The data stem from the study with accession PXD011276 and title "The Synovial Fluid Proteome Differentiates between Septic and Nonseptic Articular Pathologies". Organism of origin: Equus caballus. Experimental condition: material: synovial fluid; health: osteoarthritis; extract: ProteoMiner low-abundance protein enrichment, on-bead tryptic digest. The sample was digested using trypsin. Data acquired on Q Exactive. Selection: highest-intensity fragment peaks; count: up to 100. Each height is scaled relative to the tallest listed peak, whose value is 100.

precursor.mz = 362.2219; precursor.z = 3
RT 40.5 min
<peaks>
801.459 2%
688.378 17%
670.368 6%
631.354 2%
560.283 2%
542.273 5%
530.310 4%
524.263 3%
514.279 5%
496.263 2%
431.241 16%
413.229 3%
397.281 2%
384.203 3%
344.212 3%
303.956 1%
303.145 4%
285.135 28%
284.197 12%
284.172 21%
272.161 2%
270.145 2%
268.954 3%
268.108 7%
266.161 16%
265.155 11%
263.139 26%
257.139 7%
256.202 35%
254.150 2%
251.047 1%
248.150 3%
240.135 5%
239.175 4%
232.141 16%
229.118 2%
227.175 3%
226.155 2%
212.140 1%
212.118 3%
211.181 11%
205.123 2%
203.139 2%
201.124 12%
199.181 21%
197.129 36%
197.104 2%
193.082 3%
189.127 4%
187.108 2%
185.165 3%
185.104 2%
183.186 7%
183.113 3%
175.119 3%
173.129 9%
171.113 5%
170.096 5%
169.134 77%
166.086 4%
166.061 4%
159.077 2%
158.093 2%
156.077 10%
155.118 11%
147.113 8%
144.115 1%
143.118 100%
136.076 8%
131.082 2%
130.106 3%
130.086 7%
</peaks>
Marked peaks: 147.113: y1+, 284.172: y2+, 431.241: y3+, 530.310: y4+, 631.354: y5+, 688.378: y6+, 801.459: y7+, 171.113: b1+, 284.197: b2+, 397.281: b3+, 130.086: y1-NH3+, 266.161: y2-H2O+, 413.229: y3-H2O+, 670.368: y6-H2O+, 143.118: a1+, 256.202: a2+, 254.150: internal IGT-H2O, 272.161: internal IGT, 384.203: internal VFH
Ranked matches: {"[Carbamidomethyl]-LLIGTVFHK": "strong"}
Modified residues: carbamidomethylation on the N-terminus; Molecular formula: C52H85N13O12; Matched intensity: 40%; Backbone bonds with an ion: 8 of 8; Precursor neutral mass: 1083.644 Da; Residues whose order the peaks leave open: none